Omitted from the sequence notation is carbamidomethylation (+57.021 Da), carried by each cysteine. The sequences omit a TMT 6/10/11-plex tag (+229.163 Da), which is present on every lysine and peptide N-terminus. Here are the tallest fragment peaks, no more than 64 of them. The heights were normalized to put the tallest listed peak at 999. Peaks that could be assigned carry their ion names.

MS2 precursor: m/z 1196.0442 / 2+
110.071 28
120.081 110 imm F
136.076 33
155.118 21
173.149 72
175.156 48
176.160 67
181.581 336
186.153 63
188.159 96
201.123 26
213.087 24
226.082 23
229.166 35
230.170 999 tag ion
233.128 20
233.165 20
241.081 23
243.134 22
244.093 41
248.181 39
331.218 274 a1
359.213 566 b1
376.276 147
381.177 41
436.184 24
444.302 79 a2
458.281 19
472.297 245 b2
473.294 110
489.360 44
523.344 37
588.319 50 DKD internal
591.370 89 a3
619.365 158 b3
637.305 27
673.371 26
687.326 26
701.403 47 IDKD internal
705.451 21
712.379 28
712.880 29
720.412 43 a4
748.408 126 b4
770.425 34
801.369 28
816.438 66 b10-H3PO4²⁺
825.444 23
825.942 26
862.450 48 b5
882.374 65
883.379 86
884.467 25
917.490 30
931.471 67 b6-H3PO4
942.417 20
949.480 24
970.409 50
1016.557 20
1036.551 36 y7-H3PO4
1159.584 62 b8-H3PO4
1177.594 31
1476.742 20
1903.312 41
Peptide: ELFENS[+79.9663]IDKDIFS[+79.9663]DT (low) / ELFENS[+79.9663]IDKDIFSDT[+79.9663] (very low) / ELFENSIDKDIFS[+79.9663]DT[+79.9663] (very low)
Same sequence; the site is what is uncertain.
From protein: Uncharacterized protein (PF3D7_0625200, C6KT88) | Residues: 371-385 | Species: Plasmodium falciparum

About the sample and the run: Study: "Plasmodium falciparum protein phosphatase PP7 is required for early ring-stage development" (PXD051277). Sample species: Plasmodium falciparum 3D7. Sample details: strain: 3D7 DiCre PP7-HA:loxP; material: schizonts (saponin-lysed parasite pellet); medium: RPMI 1640 with Albumax II in human erythrocytes; extract: SMOAC phosphopeptide enrichment, basic reversed-phase fractionation; tmt channels: vehicle (DMSO) vs rapamycin-induced PP7 disruption, 5 each; fraction: fraction 4. enzyme=trypsin. Instrument and fragmentation method: Orbitrap Eclipse, HCD.